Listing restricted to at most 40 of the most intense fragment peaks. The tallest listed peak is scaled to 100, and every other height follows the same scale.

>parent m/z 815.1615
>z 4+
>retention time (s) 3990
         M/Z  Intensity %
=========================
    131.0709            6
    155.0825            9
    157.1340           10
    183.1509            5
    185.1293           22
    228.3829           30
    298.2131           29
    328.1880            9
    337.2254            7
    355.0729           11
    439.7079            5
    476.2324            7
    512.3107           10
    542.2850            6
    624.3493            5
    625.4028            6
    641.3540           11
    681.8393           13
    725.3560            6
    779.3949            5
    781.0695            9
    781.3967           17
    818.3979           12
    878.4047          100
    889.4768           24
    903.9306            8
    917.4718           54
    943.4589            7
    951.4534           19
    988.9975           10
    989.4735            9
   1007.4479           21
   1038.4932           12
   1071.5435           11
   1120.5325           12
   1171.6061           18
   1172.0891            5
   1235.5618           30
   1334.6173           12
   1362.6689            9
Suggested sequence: TTGTRETAVPGPLGIEDISPNLSPDDKSFSR, probability 90%
Modifications: none
Monoisotopic mass: 3256.6212 Da
Precursor error: -1.3 ppm
Intensity explained: 37%
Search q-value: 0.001
Source protein: TP53-binding protein 1 (TP53BP1, Q12888)
Position in protein: 1408-1438
Organism: Homo sapiens
Residues the ladder does not order: T1-A8, P10-G11, P12-L13, G14-I15, E16-I18, P20-L22, P24-D26, K27-R31
Peak identities: 624.3493: y5; 951.4534: y8; 476.2324: y8++; 1038.4932: y9; 1362.6689: y12; 681.8393: y12++; 725.3560: y13++; 903.9306: y16++; 988.9975: y18++; 781.0695: y22+++; 818.3979: b8; 917.4718: b9; 1071.5435: b11; 641.3540: b13++; 889.4768: a9; 781.3967: y22+++ M+1

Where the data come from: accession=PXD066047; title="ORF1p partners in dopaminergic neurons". Organisms in this study: Homo sapiens and Mus musculus. Sample conditions: material: differentiated dopaminergic neurons. Enzyme used for proteolysis: trypsin. Setup: Orbitrap Exploris 480, HCD.